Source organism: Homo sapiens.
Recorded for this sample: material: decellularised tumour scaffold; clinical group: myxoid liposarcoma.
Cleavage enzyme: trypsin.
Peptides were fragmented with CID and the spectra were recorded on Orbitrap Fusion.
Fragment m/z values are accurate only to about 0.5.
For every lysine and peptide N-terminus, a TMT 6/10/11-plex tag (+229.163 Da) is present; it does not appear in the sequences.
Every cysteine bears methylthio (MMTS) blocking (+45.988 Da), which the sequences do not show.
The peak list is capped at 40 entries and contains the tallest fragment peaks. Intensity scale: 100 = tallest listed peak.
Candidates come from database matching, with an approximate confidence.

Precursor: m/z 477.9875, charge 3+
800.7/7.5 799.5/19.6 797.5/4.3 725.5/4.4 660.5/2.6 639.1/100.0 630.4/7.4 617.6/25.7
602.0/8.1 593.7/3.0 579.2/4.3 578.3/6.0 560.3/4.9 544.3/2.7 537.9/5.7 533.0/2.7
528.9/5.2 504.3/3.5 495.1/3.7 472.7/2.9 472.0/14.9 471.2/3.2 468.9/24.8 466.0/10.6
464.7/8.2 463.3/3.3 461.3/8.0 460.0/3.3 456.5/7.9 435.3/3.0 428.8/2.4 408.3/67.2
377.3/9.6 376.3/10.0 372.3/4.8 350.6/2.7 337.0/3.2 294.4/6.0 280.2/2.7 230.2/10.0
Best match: KLDGLAK (55%); or EVKGALK (30%)
Assignments for the leading candidate: 408.3 (b3++), 617.6 (y4), 472.0 (parent-H2O+++), 376.3 (y1), 528.9 (b6++), 560.3 (y3)